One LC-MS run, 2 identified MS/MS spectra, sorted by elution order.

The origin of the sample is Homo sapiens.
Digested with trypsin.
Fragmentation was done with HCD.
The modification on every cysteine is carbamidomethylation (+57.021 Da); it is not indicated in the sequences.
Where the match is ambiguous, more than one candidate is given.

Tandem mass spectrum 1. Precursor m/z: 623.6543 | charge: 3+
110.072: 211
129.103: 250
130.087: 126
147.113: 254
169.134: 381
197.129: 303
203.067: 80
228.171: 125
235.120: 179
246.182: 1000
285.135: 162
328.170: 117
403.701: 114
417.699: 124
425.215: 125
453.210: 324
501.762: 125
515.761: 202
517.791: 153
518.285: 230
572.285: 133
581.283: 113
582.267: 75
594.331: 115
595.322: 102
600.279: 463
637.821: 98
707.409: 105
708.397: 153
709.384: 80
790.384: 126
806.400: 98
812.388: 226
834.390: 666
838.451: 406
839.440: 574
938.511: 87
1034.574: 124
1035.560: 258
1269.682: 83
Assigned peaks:
- 147.11: y1 +K
- 246.18: y2 +V
- 708.40: y6
- 839.44: y7 +M
- 938.51: y8 +V
- 1035.56: y9 +P
- 518.29: y9²⁺
- 1269.68: y11 +PH
- 203.07: b2 +DS
- 453.21: b4 +LH
- 600.28: b5 +F
- 834.39: b7 +PH
- 417.70: b7²⁺
- 515.76: b9²⁺ +PV
- 581.28: b10²⁺ +M
- 637.82: b11²⁺ +I
- 812.39: b14²⁺ +YAN[Deamidated]
- 129.10: y1-H2O
- 130.09: y1-NH3
- 228.17: y2-H2O
- 582.27: b5-H2O
- 425.22: a4
- 572.29: a5
- 806.40: a7
- 169.13: int PV-CO
- 197.13: int PV
- 235.12: int PH
- 285.14: int HF
- 328.17: int PVM
- 110.07: imm H
Plausible peptides:
1. DSLHFPHPVMIYAN[Deamidated]VK, confident, 99%
Mods: deamidation on N14; Monoisotopic mass: 1867.9291 Da; Intensity explained: 83%; Protein's organism: Homo sapiens; Observed mass: 1867.941 Da

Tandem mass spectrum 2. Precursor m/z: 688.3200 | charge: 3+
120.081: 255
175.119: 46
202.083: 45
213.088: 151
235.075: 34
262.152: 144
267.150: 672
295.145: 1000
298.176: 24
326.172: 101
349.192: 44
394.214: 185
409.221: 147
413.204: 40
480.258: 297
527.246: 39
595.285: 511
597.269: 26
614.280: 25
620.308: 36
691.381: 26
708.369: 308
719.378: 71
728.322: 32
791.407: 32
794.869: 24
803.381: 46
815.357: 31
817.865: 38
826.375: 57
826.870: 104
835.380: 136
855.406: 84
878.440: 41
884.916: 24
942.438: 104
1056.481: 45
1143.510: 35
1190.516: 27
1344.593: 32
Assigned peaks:
- 175.12: y1 +R
- 262.15: y2 +S
- 409.22: y3 +F
- 480.26: y4 +A
- 595.29: y5 +D
- 708.37: y6 +I
- 855.41: y7 +M[Oxidation]
- 942.44: y8 +S
- 1056.48: y9 +N
- 1143.51: y10 +S
- 1344.59: y12 +SN
- 835.38: y15²⁺ +PDI
- 884.92: y16²⁺ +V
- 295.15: b2 +FF
- 394.21: b3 +V
- 719.38: b6 +PDI
- 791.41: y7-CH4SO
- 878.44: y8-CH4SO
- 803.38: y15-CH4SO²⁺
- 826.38: y15-H2O²⁺
- 826.87: y15-NH3²⁺
- 267.15: a2
- 691.38: a6
- 202.08: int SN
- 213.09: int PD
- 235.08: int SM[Oxidation]
- 326.17: int PDI
- 413.20: int PDIS
- 527.25: int PDISN
- 614.28: int PDISNS
- 120.08: imm F
Plausible peptides:
1. FFVPDISNSNSM[Oxidation]IDAFSR, fairly confident, 90%
Mods: oxidation on M12; Monoisotopic mass: 2061.9466 Da; Intensity explained: 95%; Protein's organism: Homo sapiens; Observed mass: 2061.938 Da